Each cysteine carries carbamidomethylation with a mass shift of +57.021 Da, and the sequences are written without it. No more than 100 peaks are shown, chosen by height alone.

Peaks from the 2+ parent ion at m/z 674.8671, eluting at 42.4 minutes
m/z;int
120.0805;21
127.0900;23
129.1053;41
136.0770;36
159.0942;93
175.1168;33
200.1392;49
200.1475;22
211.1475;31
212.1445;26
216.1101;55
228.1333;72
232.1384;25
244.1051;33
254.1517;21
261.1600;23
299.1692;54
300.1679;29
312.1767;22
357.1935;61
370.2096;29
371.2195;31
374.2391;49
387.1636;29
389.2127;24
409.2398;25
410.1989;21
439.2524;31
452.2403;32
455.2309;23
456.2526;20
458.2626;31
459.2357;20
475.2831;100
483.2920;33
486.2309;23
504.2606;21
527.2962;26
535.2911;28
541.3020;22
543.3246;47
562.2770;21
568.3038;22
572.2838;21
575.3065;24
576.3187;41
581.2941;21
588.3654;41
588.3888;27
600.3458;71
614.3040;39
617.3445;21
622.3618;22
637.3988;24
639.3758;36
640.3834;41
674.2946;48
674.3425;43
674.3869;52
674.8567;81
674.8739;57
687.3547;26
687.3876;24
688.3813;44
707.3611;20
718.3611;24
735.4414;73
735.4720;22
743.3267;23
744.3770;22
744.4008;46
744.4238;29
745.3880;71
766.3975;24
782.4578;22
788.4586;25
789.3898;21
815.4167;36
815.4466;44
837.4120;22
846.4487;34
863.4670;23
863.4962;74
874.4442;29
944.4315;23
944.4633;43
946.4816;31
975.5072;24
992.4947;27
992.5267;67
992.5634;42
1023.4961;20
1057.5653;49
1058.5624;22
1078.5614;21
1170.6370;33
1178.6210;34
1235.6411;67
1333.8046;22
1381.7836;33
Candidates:
#1 LGWEQFLTNLK (99%)
Formula: C64H97N15O17; Calculated monoisotopic mass: 1347.7187 Da; Cleavages seen: 8 of 10; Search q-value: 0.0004; Residues whose order the peaks leave open: N9-K11
Fragment matches:
- y3, 374.2391
- y4, 475.2831
- y5, 588.3654
- y6, 735.4414
- y7, 863.4962
- y8, 992.5267
- y9, 1178.6210
- y10, 1235.6411
- b3, 357.1935
- b4, 486.2309
- b5, 614.3040
- b7, 874.4442
- b8, 975.5072
- y4-NH3, 458.2626
- y9-NH3²⁺, 581.2941
- a7, 846.4487
- Imm-F, 120.0805
- Imm-W, 159.0942

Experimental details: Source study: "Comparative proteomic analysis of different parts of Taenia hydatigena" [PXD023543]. Derived from Taenia hydatigena. The study compares the proteomes of two parts of the larval cyst (Cysticercus tenuicollis) of the canine tapeworm Taenia hydatigena: the scolex (CS) and the cyst without the scolex (CWS). The cysts were collected from the mesentery of slaughtered sheep and profiled by label-free LC-MS/MS, with selected proteins validated by Western blotting. Proteolysis was carried out with trypsin. Data were collected on TripleTOF 5600.